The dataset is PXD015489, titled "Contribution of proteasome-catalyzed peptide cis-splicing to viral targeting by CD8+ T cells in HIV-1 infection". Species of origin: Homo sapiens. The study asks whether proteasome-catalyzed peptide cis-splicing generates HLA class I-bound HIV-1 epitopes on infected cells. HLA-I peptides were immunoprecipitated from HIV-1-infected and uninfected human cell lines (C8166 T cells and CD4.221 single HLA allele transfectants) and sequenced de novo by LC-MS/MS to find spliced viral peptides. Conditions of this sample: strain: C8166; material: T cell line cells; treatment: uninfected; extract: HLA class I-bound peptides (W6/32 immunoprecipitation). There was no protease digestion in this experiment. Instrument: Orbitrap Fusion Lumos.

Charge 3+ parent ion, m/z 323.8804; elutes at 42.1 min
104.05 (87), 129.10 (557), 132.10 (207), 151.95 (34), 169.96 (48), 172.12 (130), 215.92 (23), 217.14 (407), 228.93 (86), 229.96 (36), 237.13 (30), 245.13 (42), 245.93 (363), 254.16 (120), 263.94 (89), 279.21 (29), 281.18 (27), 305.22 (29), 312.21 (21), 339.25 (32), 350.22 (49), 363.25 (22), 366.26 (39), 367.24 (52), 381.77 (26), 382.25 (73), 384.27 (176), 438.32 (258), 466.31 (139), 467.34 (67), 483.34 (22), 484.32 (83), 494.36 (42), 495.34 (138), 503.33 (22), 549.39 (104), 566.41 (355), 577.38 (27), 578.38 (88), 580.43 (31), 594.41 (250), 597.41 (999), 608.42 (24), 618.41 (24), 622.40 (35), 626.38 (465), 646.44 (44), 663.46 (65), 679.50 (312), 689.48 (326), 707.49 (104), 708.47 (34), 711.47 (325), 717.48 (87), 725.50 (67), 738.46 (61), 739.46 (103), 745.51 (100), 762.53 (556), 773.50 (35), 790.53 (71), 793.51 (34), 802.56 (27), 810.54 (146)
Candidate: MIKPRIVL
Conf.: high
Formula: C45H84N12O9S; Calculated mass: 968.6205 Da; Precursor mass error: -1.2 ppm; Explained intensity: 37%; Cleavages seen: 5 of 7; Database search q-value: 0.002; Protein: TATA-box-binding protein (TBP, P20226); Position in protein: 295-302; Species: Homo sapiens; Precursor neutral mass: 968.619 Da; Order not fixed by the main ion series: M1-I2, P4-R5
What each peak is:
104.05 87 imm(M)
129.10 557 unassigned
132.10 207 y1
151.95 34 unassigned
169.96 48 unassigned
172.12 130 unassigned
215.92 23 unassigned
217.14 407 a2
228.93 86 unassigned
229.96 36 unassigned
237.13 30 unassigned
245.13 42 b2
245.93 363 unassigned
254.16 120 unassigned
263.94 89 unassigned
279.21 29 unassigned
281.18 27 unassigned
305.22 29 unassigned
312.21 21 unassigned
339.25 32 unassigned
350.22 49 unassigned
363.25 22 y6^2
366.26 39 unassigned
367.24 52 unassigned
381.77 26 unassigned
382.25 73 internal KPR
384.27 176 unassigned
438.32 258 unassigned
466.31 139 internal PRIV
467.34 67 unassigned
483.34 22 unassigned
484.32 83 unassigned
494.36 42 unassigned
495.34 138 internal IKPR
503.33 22 unassigned
549.39 104 unassigned
566.41 355 unassigned
577.38 27 unassigned
578.38 88 unassigned
580.43 31 unassigned
594.41 250 unassigned
597.41 999 y5
608.42 24 unassigned
618.41 24 unassigned
622.40 35 unassigned
626.38 465 b5
646.44 44 unassigned
663.46 65 unassigned
679.50 312 unassigned
689.48 326 unassigned
707.49 104 unassigned
708.47 34 y6-17
711.47 325 a6
717.48 87 unassigned
725.50 67 y6
738.46 61 unassigned
739.46 103 b6
745.51 100 unassigned
762.53 556 unassigned
773.50 35 unassigned
790.53 71 unassigned
793.51 34 unassigned
802.56 27 unassigned
810.54 146 unassigned